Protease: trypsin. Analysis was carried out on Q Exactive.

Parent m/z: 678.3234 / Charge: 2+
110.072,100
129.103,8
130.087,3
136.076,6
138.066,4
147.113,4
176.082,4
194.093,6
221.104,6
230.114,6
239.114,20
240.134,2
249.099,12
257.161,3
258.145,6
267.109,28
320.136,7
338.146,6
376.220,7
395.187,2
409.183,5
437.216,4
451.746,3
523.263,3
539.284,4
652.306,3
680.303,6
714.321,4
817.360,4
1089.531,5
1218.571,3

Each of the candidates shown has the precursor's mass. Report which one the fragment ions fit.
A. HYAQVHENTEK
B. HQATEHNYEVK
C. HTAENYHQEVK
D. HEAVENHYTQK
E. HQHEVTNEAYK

D; HEAVENHYTQK.

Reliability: 0.99
Explained peaks:
ion	m/z
y1	147.113
y3	376.220
y4	539.284
y9	1089.531
y10	1218.571
b2	267.109
b3	338.146
b4	437.216
b6	680.303
b7	817.360
b7²⁺	409.183
y1-H2O	129.103
y1-NH3	130.087
y2-H2O	257.161
y2-NH3	258.145
b2-H2O	249.099
b3-H2O	320.136
a2	239.114
a6	652.306
TQ internal	230.114
imm H	110.072
imm Y	136.076